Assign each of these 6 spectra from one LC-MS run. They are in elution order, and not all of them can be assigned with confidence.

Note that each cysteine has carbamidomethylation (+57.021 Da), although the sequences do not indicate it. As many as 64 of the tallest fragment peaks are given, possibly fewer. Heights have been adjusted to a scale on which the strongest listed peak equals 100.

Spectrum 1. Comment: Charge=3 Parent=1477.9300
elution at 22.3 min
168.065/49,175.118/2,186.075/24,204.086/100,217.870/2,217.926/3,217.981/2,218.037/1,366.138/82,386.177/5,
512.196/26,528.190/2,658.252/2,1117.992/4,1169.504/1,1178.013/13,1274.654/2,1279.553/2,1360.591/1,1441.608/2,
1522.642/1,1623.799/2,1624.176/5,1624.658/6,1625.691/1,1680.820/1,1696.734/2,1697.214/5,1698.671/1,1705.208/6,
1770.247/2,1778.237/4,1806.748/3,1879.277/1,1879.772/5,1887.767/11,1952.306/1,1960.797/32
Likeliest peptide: unassigned

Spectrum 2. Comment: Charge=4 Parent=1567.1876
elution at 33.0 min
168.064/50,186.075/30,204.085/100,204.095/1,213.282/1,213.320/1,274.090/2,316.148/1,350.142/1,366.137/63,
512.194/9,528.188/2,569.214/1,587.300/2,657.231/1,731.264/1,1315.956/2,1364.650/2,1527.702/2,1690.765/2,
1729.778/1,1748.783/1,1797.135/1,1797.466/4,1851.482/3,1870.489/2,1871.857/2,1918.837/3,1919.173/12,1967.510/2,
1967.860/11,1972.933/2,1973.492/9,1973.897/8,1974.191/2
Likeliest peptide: no peptide assigned

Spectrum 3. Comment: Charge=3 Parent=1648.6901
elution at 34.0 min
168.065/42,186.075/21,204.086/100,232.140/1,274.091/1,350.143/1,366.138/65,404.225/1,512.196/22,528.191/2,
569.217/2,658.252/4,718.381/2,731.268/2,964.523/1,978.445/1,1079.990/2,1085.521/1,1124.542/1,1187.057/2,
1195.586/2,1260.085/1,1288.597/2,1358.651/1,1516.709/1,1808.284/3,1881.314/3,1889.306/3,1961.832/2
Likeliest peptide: ITPNNNGTYACFVSNLATGR carrying about 2774 Da of N-glycan of unsettled composition (90%)
Ions assigned:
* 232.140 = y2
* 404.225 = y4
* 718.381 = y7
* 964.523 = y9
* 1124.542 = y10
* 1195.586 = y11
* 1358.651 = y12
* 1516.709 = y14
* 978.445 = y18++
* 168.065 = oxonium HexNAc-2H2O
* 186.075 = oxonium HexNAc-H2O
* 204.086 = oxonium HexNAc
* 274.091 = oxonium NeuAc-H2O
* 366.138 = oxonium HexHexNAc
* 512.196 = oxonium HexHexNAcFuc
* 528.191 = oxonium Hex2HexNAc
* 1085.521 = Y0++
* 1187.057 = Y1++
* 1260.085 = Y1+Fuc++
* 1288.597 = Y2++

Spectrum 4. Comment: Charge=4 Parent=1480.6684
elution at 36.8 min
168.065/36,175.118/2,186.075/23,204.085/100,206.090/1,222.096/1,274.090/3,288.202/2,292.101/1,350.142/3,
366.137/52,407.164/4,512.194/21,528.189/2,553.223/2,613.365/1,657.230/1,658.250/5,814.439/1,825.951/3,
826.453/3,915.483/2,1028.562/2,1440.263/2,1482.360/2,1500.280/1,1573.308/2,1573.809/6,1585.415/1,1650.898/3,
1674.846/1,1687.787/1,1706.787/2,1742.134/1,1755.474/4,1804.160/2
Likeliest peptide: RSN(+3122.12)YTPITNVPPEVTVLTNSPVELR isolated at M+1 (90%)
Monoisotopic mass: 5917.6031 Da
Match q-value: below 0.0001
Order taken from the database: R1-V10, P11-V16, N19-S20, P21-E23
Ions assigned:
* 175.118 = y1
* 288.202 = y2
* 613.365 = y5
* 814.439 = y7
* 915.483 = y8
* 1028.562 = y9
* 1650.898 = y15
* 825.951 = y15++
* 168.065 = oxonium HexNAc-2H2O
* 186.075 = oxonium HexNAc-H2O
* 204.085 = oxonium HexNAc
* 274.090 = oxonium NeuAc-H2O
* 292.101 = oxonium NeuAc
* 366.137 = oxonium HexHexNAc
* 512.194 = oxonium HexHexNAcFuc
* 528.189 = oxonium Hex2HexNAc
* 657.230 = oxonium HexHexNAcNeuAc
* 1500.280 = Y1++
* 1573.308 = Y1+Fuc++
* 1674.846 = Y2+Fuc++
* 826.453 = y15++ iso1
* 1573.809 = Y1+Fuc++ iso1

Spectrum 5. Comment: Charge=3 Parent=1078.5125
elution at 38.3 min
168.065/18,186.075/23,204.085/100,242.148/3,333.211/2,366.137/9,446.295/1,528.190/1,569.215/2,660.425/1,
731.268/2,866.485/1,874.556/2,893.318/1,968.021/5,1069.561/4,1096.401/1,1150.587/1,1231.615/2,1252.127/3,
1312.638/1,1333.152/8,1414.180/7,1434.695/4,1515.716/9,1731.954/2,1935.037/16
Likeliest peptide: LQLSNGN(+1501.56)MTLTLLSVK (90%)
Monoisotopic mass: 3232.5154 Da
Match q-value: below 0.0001
Order taken from the database: L1-Q2, L3-M8, T9-L10, T11-L12, S14-K16
Ions assigned:
* 333.211 = y3
* 446.295 = y4
* 660.425 = y6
* 874.556 = y8
* 242.148 = b2
* 168.065 = oxonium HexNAc-2H2O
* 186.075 = oxonium HexNAc-H2O
* 204.085 = oxonium HexNAc
* 366.137 = oxonium HexHexNAc
* 528.190 = oxonium Hex2HexNAc
* 866.485 = Y0++
* 968.021 = Y1++
* 1069.561 = Y2++
* 1150.587 = Y3++
* 1231.615 = Y4++
* 1312.638 = Y5++
* 1731.954 = Y0
* 1935.037 = Y1

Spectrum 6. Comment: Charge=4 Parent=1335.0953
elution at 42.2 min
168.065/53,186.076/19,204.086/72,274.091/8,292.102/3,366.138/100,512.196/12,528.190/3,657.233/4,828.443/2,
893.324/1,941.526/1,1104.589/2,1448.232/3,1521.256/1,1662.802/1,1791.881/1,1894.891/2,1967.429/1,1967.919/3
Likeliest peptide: not identified

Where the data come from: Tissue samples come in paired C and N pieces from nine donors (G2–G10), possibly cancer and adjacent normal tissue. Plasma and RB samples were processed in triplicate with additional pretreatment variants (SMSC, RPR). Proteins digested either in solution (ISD) or by protein aggregation capture (PAC); optional plasma pretreatments coded SMSC and RPR; LC-MS/MS proteomics. Digest: trypsin. Fragmented using HCD.